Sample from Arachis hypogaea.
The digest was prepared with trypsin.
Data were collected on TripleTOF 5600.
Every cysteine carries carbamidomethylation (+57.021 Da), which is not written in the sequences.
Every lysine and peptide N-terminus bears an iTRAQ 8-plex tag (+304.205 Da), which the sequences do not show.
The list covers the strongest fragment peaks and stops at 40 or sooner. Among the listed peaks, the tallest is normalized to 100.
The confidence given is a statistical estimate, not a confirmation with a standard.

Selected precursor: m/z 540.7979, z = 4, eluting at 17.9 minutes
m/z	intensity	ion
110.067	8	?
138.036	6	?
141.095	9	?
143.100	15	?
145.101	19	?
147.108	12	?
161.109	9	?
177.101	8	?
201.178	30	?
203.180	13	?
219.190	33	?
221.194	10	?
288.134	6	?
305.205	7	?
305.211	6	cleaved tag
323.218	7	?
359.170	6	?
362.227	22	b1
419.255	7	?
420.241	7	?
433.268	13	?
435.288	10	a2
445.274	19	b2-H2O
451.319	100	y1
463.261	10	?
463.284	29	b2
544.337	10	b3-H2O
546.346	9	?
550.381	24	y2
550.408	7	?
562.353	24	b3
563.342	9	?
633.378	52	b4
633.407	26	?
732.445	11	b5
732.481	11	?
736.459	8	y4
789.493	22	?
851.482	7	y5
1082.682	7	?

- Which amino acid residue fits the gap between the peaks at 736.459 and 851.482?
  Peak-to-peak difference 115.023; matches aspartate (D), residue mass 115.027.

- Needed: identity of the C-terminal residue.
  Lysine, K.

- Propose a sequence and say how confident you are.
  GTVAVGFTANSDGEVK (0.99)